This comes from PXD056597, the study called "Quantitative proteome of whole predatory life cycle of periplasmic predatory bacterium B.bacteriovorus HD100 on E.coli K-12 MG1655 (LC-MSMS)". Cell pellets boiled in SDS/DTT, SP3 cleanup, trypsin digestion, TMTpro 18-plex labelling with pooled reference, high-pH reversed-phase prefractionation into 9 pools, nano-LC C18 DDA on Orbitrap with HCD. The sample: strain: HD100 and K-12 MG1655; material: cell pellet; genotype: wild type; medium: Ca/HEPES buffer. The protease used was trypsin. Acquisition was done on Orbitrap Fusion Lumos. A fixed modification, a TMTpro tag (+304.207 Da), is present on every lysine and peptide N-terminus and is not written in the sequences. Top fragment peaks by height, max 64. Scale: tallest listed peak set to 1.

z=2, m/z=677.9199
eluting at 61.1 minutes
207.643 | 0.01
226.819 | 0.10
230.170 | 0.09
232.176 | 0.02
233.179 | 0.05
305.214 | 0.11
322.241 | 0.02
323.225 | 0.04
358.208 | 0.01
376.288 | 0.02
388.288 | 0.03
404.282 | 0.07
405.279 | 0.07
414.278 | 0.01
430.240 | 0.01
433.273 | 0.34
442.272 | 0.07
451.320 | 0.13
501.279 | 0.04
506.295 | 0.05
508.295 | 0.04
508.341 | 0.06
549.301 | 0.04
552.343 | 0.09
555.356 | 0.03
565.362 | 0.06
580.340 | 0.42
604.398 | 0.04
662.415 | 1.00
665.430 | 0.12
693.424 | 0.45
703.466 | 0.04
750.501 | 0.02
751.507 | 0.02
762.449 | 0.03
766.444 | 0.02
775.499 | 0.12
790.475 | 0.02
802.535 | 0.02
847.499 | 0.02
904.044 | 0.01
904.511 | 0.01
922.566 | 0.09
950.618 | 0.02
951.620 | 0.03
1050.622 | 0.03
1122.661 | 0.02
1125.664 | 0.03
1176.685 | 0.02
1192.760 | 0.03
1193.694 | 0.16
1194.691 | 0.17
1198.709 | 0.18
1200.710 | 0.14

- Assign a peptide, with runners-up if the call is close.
  QFLPGGK
Estimated confidence: secure

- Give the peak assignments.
  y1 at 451.320; y2 at 508.341; y3 at 565.362; y4 at 662.415; y5 at 775.499; y6 at 922.566; b1 at 433.273; b2 at 580.340; b3 at 693.424; b4 at 790.475; b5 at 847.499; a1 at 405.279; a2 at 552.343; a3 at 665.430; whole tag at 305.214
Probably co-isolated: VTVVVTK, 2+, precursor 677.45. Ions: b3 at 604.398; b4 at 703.466; y4 at 750.501; b5 at 802.535; y6 at 950.618